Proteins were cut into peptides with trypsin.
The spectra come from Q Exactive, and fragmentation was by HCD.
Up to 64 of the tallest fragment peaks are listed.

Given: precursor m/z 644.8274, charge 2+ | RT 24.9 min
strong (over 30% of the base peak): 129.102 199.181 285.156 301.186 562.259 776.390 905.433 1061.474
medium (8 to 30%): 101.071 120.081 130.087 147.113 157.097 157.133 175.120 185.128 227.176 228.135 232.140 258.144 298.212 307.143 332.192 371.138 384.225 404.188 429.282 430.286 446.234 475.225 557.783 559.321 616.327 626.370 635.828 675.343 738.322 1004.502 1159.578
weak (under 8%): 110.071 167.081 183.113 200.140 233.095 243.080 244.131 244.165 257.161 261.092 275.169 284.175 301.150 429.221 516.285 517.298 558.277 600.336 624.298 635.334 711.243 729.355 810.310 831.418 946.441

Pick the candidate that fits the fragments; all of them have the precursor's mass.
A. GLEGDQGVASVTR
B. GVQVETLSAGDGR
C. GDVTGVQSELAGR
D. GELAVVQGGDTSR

B fits best.

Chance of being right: 99%
Assignments: 101.071: Imm-Q, 129.102: a2, 157.097: b2, 175.120: y1, 200.140: internal VQ-CO, 228.135: internal VQ, 232.140: y2, 257.161: a3, 285.156: b3, 384.225: b4, 404.188: y4, 475.225: y5, 557.783: y11-H2O 2+, 562.259: y6, 635.828: prec-H2O 2+, 675.343: y7, 776.390: y8, 905.433: y9, 1004.502: y10
Likely co-fragmented peptide: KGDEWILNGQK (2+), giving 147.113: y1, 275.169: y2, 301.150: b3, 332.192: y3, 446.234: y4, 559.321: y5, 729.355: b6, 1159.578: y10